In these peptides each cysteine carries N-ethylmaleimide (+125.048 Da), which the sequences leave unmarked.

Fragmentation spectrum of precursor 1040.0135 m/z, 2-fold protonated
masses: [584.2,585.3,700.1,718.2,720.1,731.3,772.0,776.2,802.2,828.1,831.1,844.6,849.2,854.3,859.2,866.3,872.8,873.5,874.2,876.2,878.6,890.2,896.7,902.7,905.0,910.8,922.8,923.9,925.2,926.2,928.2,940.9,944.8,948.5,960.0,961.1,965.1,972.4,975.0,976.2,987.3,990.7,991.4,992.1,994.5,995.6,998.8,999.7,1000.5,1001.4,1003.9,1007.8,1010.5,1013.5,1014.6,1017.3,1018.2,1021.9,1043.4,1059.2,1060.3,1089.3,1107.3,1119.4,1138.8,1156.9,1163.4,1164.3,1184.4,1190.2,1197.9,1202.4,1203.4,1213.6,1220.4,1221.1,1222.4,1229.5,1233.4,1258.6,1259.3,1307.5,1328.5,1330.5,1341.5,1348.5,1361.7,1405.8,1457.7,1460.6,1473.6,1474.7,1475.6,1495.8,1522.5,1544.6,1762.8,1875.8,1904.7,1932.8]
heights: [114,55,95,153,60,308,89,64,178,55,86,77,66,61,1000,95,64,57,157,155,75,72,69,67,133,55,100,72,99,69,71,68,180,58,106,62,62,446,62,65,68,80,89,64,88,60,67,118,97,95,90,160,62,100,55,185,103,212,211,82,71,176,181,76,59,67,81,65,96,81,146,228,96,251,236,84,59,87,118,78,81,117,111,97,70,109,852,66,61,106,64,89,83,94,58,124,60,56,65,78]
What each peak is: y7 = 731.3 | y8 = 802.2 | b8-NH3 = 849.2 | y9 = 859.2 | b8 = 866.3 | y19^2+ = 925.2 | y10 = 972.4 | y11 = 1043.4 | b11-H2O = 1089.3 | b11 = 1107.3 | b12-H2O = 1202.4 | y13 = 1213.6 | b12 = 1220.4 | y14 = 1328.5 | b14-H2O = 1330.5 | b14 = 1348.5 | y15 = 1457.7 | y16 = 1544.6 | b19 = 1875.8 | b20 = 1932.8
Peptide matches:
* TQSAFSEDGLAIGAGLEDLGK - confident
Mods: none | Calculated monoisotopic mass: 2078.0168 Da | Error: -2.1 ppm | Share of listed intensity explained: 35% | Bond coverage: 12 of 20 | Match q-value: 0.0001 | Order not shown by the fragments: T1-Q2, S3-F5, G9-L10, G15-L19

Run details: The protease here was trypsin. Instrument = Orbitrap Fusion Lumos; fragmentation = CID. Expect fragment mass errors of up to 0.5 m/z.